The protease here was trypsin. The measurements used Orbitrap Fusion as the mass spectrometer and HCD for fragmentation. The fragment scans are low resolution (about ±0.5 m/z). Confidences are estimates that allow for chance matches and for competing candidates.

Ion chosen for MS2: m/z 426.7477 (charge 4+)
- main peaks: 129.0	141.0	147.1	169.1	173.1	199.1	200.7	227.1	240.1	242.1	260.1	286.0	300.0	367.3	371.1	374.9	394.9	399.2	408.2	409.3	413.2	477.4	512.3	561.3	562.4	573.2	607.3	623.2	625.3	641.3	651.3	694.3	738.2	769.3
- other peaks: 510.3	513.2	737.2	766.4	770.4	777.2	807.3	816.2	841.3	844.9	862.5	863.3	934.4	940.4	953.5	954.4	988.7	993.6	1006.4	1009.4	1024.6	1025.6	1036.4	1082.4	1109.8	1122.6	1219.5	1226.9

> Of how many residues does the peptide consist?
Its length is 16 residues.

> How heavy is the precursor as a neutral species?
1702.962 Da, where the mass equals 4 times (m/z − 1.00728).

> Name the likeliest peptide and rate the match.
LIADVAPAAIKEHDIK [almost certain, 99%]

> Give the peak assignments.
147.1 -> y1 | 260.1 -> y2 | 641.3 -> y5 | 769.3 -> y6 | 953.5 -> y8 | 477.4 -> y8²⁺ | 1024.6 -> y9 | 561.3 -> y10²⁺ | 227.1 -> b2 | 413.2 -> b4 | 129.0 -> y1-H2O | 242.1 -> y2-H2O | 623.2 -> y5-H2O | 367.3 -> b8-H2O²⁺ | 199.1 -> a2 | 512.3 -> y4 or b5 | 770.4 -> y6 13C

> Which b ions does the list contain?
b2 and b4.

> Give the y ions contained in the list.
y1, y2, y5, y6, y8, y9 and y10.